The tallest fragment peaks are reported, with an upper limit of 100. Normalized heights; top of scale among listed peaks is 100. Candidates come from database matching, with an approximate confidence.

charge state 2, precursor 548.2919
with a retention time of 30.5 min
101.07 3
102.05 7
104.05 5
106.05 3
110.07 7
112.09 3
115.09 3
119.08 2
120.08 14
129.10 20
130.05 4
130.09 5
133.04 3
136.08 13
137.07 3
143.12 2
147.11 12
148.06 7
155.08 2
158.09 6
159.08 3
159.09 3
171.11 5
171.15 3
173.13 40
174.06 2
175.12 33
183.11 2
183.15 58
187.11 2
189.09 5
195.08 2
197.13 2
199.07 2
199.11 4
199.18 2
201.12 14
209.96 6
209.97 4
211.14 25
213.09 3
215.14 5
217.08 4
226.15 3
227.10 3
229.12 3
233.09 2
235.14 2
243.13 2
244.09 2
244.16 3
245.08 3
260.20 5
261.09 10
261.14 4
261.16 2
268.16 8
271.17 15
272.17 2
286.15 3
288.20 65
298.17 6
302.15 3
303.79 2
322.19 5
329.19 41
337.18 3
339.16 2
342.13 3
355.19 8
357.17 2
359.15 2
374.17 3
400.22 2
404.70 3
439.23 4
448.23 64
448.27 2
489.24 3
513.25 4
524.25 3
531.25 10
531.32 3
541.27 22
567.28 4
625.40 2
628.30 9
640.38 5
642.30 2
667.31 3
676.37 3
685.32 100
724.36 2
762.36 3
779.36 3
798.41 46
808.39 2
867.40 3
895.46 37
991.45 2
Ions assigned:
* 175.12 = y1 +R
* 272.17 = y2 +P
* 329.19 = y3 +G
* 541.27 = y5 +PD
* 628.30 = y6 +S
* 685.32 = y7 +G
* 798.41 = y8 +L
* 895.46 = y9 +P
* 448.23 = y9(2+)
* 201.12 = b2 +SL
* 298.17 = b3 +P
* 158.09 = y1-NH3
* 524.25 = y5-NH3
* 667.31 = y7-H2O
* 439.23 = y9-H2O(2+)
* 183.11 = b2-H2O
* 173.13 = a2
* 143.12 = int LG-CO
* 155.08 = int GP
* 171.11 = int LG
* 183.15 = int LP-CO
* 211.14 = int LP
* 213.09 = int PD
* 268.16 = int PLG
* 355.19 = int PLGS
* 567.28 = int PLGSPD
* 112.09 = immonium R-NH3
Putative peptide: SLPLGSPDGPR 99%
Elemental formula: C47H78N14O16; Intensity explained: 60%; Bonds covered: 8 of 10; From protein: Protein scribble homolog (LOC116293185, A0A6P8HJ82); Location: 1372-1382; Neutral mass: 1094.569 Da; Termini: one end was not made by the enzyme; Order not shown by the fragments: S1-L2, P7-D8

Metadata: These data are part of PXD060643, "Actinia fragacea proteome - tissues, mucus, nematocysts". Biological source: Actinia fragacea. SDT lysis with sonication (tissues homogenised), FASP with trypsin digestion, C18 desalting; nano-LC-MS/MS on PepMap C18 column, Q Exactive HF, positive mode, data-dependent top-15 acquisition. Proteolysis was carried out with trypsin. Which instrument and fragmentation? Q Exactive HF and HCD.